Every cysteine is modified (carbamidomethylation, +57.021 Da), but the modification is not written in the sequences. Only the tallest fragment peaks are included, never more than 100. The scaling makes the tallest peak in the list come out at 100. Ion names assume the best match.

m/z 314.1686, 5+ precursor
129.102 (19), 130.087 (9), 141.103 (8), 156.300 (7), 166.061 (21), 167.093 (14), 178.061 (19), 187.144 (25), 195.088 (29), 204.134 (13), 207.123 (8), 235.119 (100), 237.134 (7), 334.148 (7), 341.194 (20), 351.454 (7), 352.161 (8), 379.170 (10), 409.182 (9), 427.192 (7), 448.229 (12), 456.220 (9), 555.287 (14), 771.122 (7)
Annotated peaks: 204.134 (y2 +GK); 341.194 (y3 +H); 456.220 (y4 +D); 555.287 (y5 +V); 235.119 (b2 +PH); 448.229 (b4 +VN); 129.102 (y1-H2O); 130.087 (y1-NH3); 207.123 (a2); 167.093 (int(GH-CO)); 195.088 (int(GH)); 237.134 (int(HV)); 352.161 (int(HVD)); 409.182 (int(GHVD))
Peptide: PHVNVGTIGHVDHGK 0.90
PTMs: none
Chemical formula: C68H107N23O20
Error: +0.2 ppm
Matched intensity: 69%
Cleavages seen: 6 of 14
Observed mass: 1565.807 Da

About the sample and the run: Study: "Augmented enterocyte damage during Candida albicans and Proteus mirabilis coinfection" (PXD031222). Species in the dataset: Candida albicans and Proteus mirabilis HI4320. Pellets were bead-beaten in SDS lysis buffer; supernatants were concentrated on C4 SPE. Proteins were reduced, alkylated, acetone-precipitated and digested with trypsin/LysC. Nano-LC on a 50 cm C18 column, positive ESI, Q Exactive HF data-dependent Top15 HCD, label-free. Conditions of this sample: strain: HI4320; medium: KBM cell culture medium; treatment: none (unconditioned medium); time: 5 h. Proteins were subjected to digestion with trypsin. Tandem mass spectra were obtained on Q Exactive HF.